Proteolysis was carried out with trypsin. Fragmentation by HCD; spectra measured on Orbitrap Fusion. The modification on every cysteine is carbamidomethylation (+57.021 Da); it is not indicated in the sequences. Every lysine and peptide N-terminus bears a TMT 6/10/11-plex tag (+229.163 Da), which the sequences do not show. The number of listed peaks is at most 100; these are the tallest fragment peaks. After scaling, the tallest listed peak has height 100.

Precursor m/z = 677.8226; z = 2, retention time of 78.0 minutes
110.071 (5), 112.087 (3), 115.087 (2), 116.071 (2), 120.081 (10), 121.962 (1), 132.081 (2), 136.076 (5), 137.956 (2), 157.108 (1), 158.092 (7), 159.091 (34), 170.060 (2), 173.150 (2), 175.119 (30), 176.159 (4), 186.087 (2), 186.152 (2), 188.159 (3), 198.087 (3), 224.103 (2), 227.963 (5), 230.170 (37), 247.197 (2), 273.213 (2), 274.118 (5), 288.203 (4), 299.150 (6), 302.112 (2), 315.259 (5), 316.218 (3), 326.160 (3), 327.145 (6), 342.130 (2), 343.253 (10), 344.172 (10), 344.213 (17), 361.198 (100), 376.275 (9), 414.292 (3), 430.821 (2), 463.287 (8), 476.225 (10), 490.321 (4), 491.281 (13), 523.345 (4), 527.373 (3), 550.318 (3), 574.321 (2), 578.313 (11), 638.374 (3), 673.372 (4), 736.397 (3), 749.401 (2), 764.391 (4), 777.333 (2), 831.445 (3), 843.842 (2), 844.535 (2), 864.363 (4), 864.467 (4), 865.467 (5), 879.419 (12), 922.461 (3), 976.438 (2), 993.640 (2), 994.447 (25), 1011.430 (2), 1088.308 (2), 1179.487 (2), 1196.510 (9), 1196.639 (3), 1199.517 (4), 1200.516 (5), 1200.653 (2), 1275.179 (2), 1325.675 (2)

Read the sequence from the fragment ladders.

At charge 2+, a precursor m/z of 677.8226 gives a neutral mass of 1353.631 Da.

y series | from C-terminus | start H2O + H+ (19.018):
y1 175.119: +156.101 = R
y2 361.198: +186.079 = W
y3 476.225: +115.027 = D
y5 777.333: +301.108 = a gap (could be D + W, in either order)
y6 864.363: +87.030 = S
y7 1011.430: +147.067 = F
MH+ exceeds the last y ion by 343.21, corresponding to N with the terminal +229.16

b ladder, read from the N-terminal end, beginning with a proton (1.007):
b1 344.213: +343.206 = N with the terminal +229.16
b2 491.281: +147.068 = F
b3 578.313: +87.032 = S
b4 764.391: +186.078 = W
b5 879.419: +115.028 = D
b6 994.447: +115.028 = D
Gap between the last b ion and the whole peptide (MH+, less water): 342.18 = a gap (could be R + W, in either order)

NFSWDDWR is the matched peptide, and its calculated mass is 1353.630 Da.

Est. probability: 0.99
Interpreted peaks:
y2: 361.198
whole tag: 230.170
imm W: 159.091
y1: 175.119
b6: 994.447
b1: 344.213
b2: 491.281
b5: 879.419
b3: 578.313
imm F: 120.081
y3: 476.225
y2-NH3: 344.172
a2: 463.287
y1-NH3: 158.092
SW internal: 274.118
y6: 864.363
b4: 764.391
a4: 736.397
a3: 550.318
imm R-NH3: 112.087
a1: 316.218
y5: 777.333
WD internal: 302.112
b6-H2O: 976.438
y7: 1011.430
y1-H2O: 157.108